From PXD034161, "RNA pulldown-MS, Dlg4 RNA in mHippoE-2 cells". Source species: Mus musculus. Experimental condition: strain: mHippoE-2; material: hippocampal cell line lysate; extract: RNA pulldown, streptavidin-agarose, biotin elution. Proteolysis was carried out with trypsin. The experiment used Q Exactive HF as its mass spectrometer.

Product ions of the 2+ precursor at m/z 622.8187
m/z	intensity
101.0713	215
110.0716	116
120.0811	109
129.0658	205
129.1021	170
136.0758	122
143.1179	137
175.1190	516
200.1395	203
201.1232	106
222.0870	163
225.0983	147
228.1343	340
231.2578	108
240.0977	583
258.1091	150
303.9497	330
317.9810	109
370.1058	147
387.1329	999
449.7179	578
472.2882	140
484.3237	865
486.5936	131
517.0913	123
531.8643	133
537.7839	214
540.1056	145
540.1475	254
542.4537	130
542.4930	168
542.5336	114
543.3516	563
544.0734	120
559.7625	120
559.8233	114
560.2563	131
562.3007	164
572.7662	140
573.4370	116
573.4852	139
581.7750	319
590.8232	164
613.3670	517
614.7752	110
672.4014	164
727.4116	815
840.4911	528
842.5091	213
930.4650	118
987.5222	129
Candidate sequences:
1. EQM(+15.99)LNEPLVR | 99%
PTMs: oxidation on M3 | Elemental formula: C52H89N15O18S | Calculated mass: 1243.6231 Da | Precursor error: -0.2 ppm | Bond coverage: 6 of 9 | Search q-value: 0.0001 | Protein's organism: Mus musculus | Residues whose order the peaks leave open: E1-Q2, P7-V9
Peak assignments: 175.1190 = y1, 484.3237 = y4, 613.3670 = y5, 727.4116 = y6, 840.4911 = y7, 987.5222 = y8, 258.1091 = b2, 240.0977 = b2-H2O, 387.1329 = b3-H2O, 590.8232 = precursor-CH4SO^2, 200.1395 = internal LN-CO, 228.1343 = internal LN, 101.0713 = Q immonium